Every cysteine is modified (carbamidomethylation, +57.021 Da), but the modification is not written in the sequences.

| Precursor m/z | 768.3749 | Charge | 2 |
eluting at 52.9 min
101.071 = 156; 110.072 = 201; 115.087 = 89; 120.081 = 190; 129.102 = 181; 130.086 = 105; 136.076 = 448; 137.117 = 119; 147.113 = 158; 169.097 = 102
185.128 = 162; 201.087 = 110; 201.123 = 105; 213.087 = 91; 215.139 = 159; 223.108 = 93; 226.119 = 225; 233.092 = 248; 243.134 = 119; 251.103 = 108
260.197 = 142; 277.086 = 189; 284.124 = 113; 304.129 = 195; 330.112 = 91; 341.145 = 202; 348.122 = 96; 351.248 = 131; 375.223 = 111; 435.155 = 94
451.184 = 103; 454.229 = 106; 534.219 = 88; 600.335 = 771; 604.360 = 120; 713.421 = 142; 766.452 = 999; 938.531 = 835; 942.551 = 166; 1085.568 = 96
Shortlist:
1) YSAEM[+15.9949]PQLPQDLK | 0.99
Modified residues: oxidation on M5
Formula: C67H106N16O23S
Precursor mass error: +1.0 ppm
Share of listed intensity explained: 64%
Backbone bonds with an ion: 8 of 12
Observed mass: 1534.735 Da
Order taken from the database: Y1-S2, A3-E4, P6-Q7, P9-Q10
Peak identities:
101.071 = 156 immonium Q; 110.072 = 201 none; 115.087 = 89 none; 120.081 = 190 none; 129.102 = 181 y1-H2O; 130.086 = 105 y1-NH3; 136.076 = 448 immonium Y; 137.117 = 119 none; 147.113 = 158 y1; 169.097 = 102 none
185.128 = 162 none; 201.087 = 110 internal AE; 201.123 = 105 none; 213.087 = 91 none; 215.139 = 159 none; 223.108 = 93 a2; 226.119 = 225 internal PQ; 233.092 = 248 b2-H2O; 243.134 = 119 none; 251.103 = 108 b2
260.197 = 142 y2; 277.086 = 189 internal EM[+15.9949]; 284.124 = 113 none; 304.129 = 195 b3-H2O; 330.112 = 91 internal AEM[+15.9949]-H2O; 341.145 = 202 internal PQD; 348.122 = 96 internal AEM[+15.9949]; 351.248 = 131 none; 375.223 = 111 y3; 435.155 = 94 internal SAEM[+15.9949]
451.184 = 103 b4; 454.229 = 106 internal LPQD; 534.219 = 88 b5-CH4SO; 600.335 = 771 y5; 604.360 = 120 none; 713.421 = 142 y6; 766.452 = 999 none; 938.531 = 835 y8; 942.551 = 166 none; 1085.568 = 96 y9

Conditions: Taxonomy: Homo sapiens. Conditions of this sample: strain: SH-SY5Y; material: cells; genotype: tetracycline-inducible TrkA expression, induced; treatment: NGF, unstimulated control (SILAC mix); method: Q Exactive, triple SILAC labelling; extract: whole proteome, fractionated; silac time points: 0, 24, 48 h; fraction: F1. Peptides were produced with trypsin as the protease. Note that fragmentation was by HCD.